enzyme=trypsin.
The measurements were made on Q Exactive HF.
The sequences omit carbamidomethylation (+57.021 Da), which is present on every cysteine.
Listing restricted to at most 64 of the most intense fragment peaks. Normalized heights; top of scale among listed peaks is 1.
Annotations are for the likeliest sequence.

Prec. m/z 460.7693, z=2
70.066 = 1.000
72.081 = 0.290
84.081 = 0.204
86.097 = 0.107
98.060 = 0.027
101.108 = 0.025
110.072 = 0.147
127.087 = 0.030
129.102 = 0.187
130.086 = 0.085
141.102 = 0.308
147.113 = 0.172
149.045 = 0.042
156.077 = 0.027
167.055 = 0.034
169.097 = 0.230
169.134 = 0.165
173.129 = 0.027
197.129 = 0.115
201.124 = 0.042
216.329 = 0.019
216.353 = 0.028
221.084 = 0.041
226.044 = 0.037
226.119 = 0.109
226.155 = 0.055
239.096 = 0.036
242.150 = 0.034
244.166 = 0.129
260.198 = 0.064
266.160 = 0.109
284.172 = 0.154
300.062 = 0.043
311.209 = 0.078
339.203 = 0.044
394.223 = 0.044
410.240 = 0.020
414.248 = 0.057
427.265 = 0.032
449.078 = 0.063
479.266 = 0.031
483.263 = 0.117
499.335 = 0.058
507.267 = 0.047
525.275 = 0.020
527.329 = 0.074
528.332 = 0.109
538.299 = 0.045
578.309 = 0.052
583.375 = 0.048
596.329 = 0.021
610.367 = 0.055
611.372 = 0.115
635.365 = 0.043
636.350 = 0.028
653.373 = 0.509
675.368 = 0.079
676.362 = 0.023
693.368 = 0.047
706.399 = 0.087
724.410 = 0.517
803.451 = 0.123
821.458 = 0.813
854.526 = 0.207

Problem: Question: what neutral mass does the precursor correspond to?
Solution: 919.524 Da, calculated as (m/z − 1.00728) × 2.

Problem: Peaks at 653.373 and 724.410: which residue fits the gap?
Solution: Between the peaks lies a gap of 71.037, matching alanine (A), for which the residue mass is 71.037.

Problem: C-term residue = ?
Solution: Lysine, K.

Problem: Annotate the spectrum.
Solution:
ion	m/z
immonium P	70.066
immonium V	72.081
immonium K-NH3	84.081
immonium L/I	86.097
immonium K	101.108
immonium H	110.072
y1-H2O	129.102
y1-NH3	130.086
internal PA-CO	141.102
y1	147.113
internal PA	169.097
a2	169.134
b2	197.129
internal PAG	226.119
internal AGL	242.150
y2-H2O	266.160
y2	284.172
internal PAGL	339.203
y3-H2O	394.223
internal PAGLA	410.240
y4	483.263
internal PAGLAQ	538.299
y6-NH3	636.350
y6	653.373
y7	724.410
y8	821.458

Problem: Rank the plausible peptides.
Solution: VPAGLAQHK (confidence 0.99)

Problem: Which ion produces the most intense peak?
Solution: For m/z 70.066, the assignment is immonium P: the immonium ion of proline.